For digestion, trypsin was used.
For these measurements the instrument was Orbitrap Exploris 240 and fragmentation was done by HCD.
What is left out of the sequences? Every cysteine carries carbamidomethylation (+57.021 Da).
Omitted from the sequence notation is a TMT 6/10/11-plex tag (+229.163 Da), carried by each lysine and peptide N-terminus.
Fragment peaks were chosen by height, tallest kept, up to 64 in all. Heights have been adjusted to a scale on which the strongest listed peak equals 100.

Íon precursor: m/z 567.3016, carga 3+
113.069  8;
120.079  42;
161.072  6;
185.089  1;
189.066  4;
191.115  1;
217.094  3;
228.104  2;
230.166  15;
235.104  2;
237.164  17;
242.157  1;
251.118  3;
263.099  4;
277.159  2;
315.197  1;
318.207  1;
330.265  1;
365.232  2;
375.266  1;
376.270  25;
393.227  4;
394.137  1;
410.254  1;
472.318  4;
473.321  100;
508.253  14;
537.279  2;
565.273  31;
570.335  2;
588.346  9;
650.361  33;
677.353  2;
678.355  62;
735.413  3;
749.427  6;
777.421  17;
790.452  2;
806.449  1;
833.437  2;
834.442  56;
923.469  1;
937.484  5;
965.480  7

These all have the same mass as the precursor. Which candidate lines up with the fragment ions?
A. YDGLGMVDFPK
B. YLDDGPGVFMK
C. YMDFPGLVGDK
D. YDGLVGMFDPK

Best fit: D

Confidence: high
Identified fragments:
mz,ion
120.079,immonium F
161.072,int. GM-CO
189.066,int. GM
230.166,intact tag
235.104,int. FD-CO
237.164,y2++
263.099,int. FD
365.232,a1
376.270,y1
393.227,b1
394.137,int. MFD
473.321,y2
508.253,b2
537.279,a3
565.273,b3
570.335,y3-H2O
588.346,y3
650.361,a4
678.355,b4
735.413,y4
749.427,a5
777.421,b5
806.449,a6
834.442,b6
923.469,y6
937.484,a7
965.480,b7